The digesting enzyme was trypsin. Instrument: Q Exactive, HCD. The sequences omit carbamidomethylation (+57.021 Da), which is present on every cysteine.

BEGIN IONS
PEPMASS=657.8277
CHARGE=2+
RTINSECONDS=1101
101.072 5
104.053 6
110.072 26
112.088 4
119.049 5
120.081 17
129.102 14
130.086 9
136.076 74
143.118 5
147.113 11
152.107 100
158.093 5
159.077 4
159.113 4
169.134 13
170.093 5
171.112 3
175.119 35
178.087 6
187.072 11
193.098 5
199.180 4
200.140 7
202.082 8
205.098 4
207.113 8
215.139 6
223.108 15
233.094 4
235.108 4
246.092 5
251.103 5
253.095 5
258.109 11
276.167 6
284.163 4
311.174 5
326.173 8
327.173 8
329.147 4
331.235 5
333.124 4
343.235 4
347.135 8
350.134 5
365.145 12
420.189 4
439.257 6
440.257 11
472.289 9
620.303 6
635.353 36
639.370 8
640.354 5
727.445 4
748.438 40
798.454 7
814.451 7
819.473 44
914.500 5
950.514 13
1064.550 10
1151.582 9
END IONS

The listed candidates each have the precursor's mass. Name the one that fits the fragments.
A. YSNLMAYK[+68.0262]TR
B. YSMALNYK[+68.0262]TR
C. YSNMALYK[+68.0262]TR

C

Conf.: 99%
Peak assignments: 104.053 immonium M; 112.088 immonium R-NH3; 136.076 immonium Y; 158.093 y1-NH3; 175.119 y1; 202.082 int SN; 223.108 a2; 233.094 b2-H2O; 246.092 int NM; 251.103 b2; 276.167 y2; 333.124 int SNM; 347.135 b3-H2O; 365.145 b3; 472.289 y3; 635.353 y4; 748.438 y5; 819.473 y6; 950.514 y7; 1064.550 y8; 1151.582 y9